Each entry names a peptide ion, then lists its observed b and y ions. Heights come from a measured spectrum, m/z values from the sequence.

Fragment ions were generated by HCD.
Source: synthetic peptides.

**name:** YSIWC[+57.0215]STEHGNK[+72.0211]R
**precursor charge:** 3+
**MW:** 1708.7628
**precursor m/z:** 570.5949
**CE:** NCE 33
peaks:
{175.119, 69%} [y1]
{251.103, 48%} [b2]
{342.183, 17%} [y5++]
{375.235, 7%} [y2]
{406.704, 3%} [y6++]
{457.228, 11%} [y7++]
{489.278, 9%} [y3]
{500.744, 34%} [y8++]
{546.299, 82%} [y4]
{683.358, 73%} [y5]
{812.401, 27%} [y6]
{913.449, 27%} [y7]
{1000.481, 100%} [y8]

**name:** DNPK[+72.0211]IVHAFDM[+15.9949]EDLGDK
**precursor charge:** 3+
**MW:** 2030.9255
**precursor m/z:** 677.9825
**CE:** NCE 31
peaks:
{147.113, 100%} [y1]
{160.084, 20%} [y3++]
{230.077, 65%} [b2]
{262.140, 18%} [y2]
{319.161, 26%} [y3]
{327.130, 34%} [b3]
{370.203, 20%} [b6++]
{432.245, 66%} [y4]
{474.251, 2%} [b8++]
{527.246, 4%} [b4]
{543.226, 5%} [y9++]
{547.272, 46%} [y5]
{578.745, 21%} [y10++]
{605.299, 17%} [b10++]
{647.274, 75%} [y11++]
{676.315, 32%} [y6]
{696.809, 7%} [y12++]
{743.338, 1%} [b12++]
{753.351, 33%} [y13++]
{800.851, 20%} [b13++]
{823.350, 24%} [y7]
{853.409, 46%} [y14++]
{857.393, 7%} [b14++]
{876.457, 12%} [b7]
{901.935, 83%} [y15++]
{938.377, 4%} [y8]
{1156.483, 22%} [y10]
{1293.542, 10%} [y11]
{1392.610, 17%} [y12]
{1505.694, 7%} [y13]

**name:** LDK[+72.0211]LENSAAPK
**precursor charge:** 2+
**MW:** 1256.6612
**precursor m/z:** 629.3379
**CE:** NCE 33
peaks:
{147.113, 17%} [y1]
{229.118, 17%} [b2]
{244.166, 100%} [y2]
{315.203, 28%} [y3]
{386.240, 9%} [y4]
{393.206, 2%} [b6++]
{429.234, 83%} [b3]
{473.272, 15%} [y5]
{542.318, 5%} [b4]
{572.796, 2%} [y10++]
{587.315, 31%} [y6]
{671.361, 3%} [b5]
{716.357, 97%} [y7]
{829.441, 97%} [y8]
{872.436, 1%} [b7]
{1014.510, 1%} [b9]
{1029.557, 28%} [y9]
{1144.584, 30%} [y10]